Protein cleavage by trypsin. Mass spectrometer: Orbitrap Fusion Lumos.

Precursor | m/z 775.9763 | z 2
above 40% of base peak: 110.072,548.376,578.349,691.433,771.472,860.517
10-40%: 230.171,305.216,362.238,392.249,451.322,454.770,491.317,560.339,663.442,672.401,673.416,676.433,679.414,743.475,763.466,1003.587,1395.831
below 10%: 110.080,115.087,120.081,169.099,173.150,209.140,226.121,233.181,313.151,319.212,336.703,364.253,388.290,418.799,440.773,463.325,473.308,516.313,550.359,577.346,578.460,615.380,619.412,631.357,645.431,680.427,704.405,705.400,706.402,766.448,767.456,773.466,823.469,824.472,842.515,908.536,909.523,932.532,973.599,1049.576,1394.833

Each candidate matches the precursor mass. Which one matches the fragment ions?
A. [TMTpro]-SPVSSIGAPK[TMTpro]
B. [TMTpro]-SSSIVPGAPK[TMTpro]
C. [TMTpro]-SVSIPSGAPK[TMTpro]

Choose C, [TMTpro]-SVSIPSGAPK[TMTpro]. Matched b and y ions by option: 7 for A, 7 for B and 13 for C.

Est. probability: 0.99
Peaks accounted for: y1 (451.32), y2 (548.38), y3 (619.41), y4 (676.43), y5 (763.47), y6 (860.52), y7 (973.60), b1 (392.25), b2 (491.32), b3 (578.35), b4 (691.43), b7 (932.53), b8 (1003.59), y6-H2O (842.52), b2-H2O (473.31), b3-H2O (560.34), b4-H2O (673.42), a1 (364.25), a2 (463.33), a3 (550.36), a4 (663.44), parent-NH3++ (767.46), internal AP (169.10), internal GAP (226.12), internal PSGA (313.15), whole tag (305.22)